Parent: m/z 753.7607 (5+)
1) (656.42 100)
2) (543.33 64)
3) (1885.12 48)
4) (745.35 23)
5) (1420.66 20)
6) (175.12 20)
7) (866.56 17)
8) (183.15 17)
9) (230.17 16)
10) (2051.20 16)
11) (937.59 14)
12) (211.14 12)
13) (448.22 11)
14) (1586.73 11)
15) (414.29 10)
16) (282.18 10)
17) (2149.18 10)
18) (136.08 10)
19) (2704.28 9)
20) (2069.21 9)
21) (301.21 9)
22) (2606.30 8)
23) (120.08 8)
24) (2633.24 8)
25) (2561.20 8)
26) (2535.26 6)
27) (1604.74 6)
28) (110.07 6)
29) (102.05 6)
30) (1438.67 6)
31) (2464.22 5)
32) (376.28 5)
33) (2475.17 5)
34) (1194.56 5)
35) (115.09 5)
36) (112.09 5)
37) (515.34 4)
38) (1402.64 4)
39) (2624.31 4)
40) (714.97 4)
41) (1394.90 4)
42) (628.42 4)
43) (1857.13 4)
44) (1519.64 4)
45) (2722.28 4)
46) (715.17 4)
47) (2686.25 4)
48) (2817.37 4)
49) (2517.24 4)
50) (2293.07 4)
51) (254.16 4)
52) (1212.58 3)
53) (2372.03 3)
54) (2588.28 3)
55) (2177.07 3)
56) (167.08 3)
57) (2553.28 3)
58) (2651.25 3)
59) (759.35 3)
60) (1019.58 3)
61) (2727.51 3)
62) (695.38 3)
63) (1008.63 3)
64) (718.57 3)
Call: [TMT6plex]-ALELPLAAS[Phospho]SIPRPRT[Phospho]PS[Phospho]PESHRSPAEGSER, probability 0.15; or [TMT6plex]-ALELPLAASS[Phospho]IPRPRT[Phospho]PS[Phospho]PESHRSPAEGSER, probability 0.10; or [TMT6plex]-ALELPLAAS[Phospho]SIPRPRT[Phospho]PSPESHRS[Phospho]PAEGSER, probability 0.10; or [TMT6plex]-ALELPLAASSIPRPRT[Phospho]PS[Phospho]PESHRS[Phospho]PAEGSER, probability 0.10
These differ only in where the modification sits.
Observed mass: 3763.767 Da
Peak assignments under the best match:
1) (656.42 100) "b4+"
2) (543.33 64) "b3+"
3) (1885.12 48) "n/a"
4) (745.35 23) "y7+"
5) (1420.66 20) "y13-H2O+"
6) (175.12 20) "y1+"
7) (866.56 17) "b6+"
8) (183.15 17) "LP-CO internal"
9) (230.17 16) "cleaved tag"
10) (2051.20 16) "n/a"
11) (937.59 14) "b7+"
12) (211.14 12) "LP internal"
13) (448.22 11) "y4+"
14) (1586.73 11) "n/a"
15) (414.29 10) "b2+"
16) (282.18 10) "PLA internal"
17) (2149.18 10) "n/a"
18) (136.08 10) "n/a"
19) (2704.28 9) "n/a"
20) (2069.21 9) "n/a"
21) (301.21 9) "b1+"
22) (2606.30 8) "n/a"
23) (120.08 8) "n/a"
24) (2633.24 8) "n/a"
25) (2561.20 8) "n/a"
26) (2535.26 6) "n/a"
27) (1604.74 6) "y15-H3PO4+"
28) (110.07 6) "immonium H"
29) (102.05 6) "immonium E"
30) (1438.67 6) "y13+"
31) (2464.22 5) "n/a"
32) (376.28 5) "n/a"
33) (2475.17 5) "n/a"
34) (1194.56 5) "y11-H2O+"
35) (115.09 5) "n/a"
36) (112.09 5) "immonium R-NH3"
37) (515.34 4) "a3+"
38) (1402.64 4) "n/a"
39) (2624.31 4) "n/a"
40) (714.97 4) "n/a"
41) (1394.90 4) "n/a"
42) (628.42 4) "a4+"
43) (1857.13 4) "n/a"
44) (1519.64 4) "n/a"
45) (2722.28 4) "n/a"
46) (715.17 4) "n/a"
47) (2686.25 4) "n/a"
48) (2817.37 4) "n/a"
49) (2517.24 4) "n/a"
50) (2293.07 4) "n/a"
51) (254.16 4) "PR internal"
52) (1212.58 3) "y11+"
53) (2372.03 3) "y20-H2O+"
54) (2588.28 3) "n/a"
55) (2177.07 3) "n/a"
56) (167.08 3) "n/a"
57) (2553.28 3) "n/a"
58) (2651.25 3) "n/a"
59) (759.35 3) "n/a"
60) (1019.58 3) "n/a"
61) (2727.51 3) "n/a"
62) (695.38 3) "n/a"
63) (1008.63 3) "b8+"
64) (718.57 3) "n/a"

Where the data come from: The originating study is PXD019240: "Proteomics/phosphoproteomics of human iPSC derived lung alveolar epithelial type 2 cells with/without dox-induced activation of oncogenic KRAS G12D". Source organism: Homo sapiens. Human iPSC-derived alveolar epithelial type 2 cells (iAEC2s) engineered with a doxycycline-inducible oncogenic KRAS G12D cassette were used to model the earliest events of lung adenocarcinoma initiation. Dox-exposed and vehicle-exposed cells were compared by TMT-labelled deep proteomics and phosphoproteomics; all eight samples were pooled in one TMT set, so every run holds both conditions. Experimental condition: strain: iPSC line with NKX2-1 GFP and SFTPC tdTomato reporters; material: iPSC-derived alveolar epithelial type 2 cells; genotype: doxycycline-inducible KRAS G12D in AAVS1; extract: phosphopeptide enrichment; tmt mix: doxycycline vs vehicle. Protease: trypsin. These spectra were measured on Q Exactive HF-X. The peak lists were processed by MaxQuant, which moves fragments of known charge to their 1+ m/z.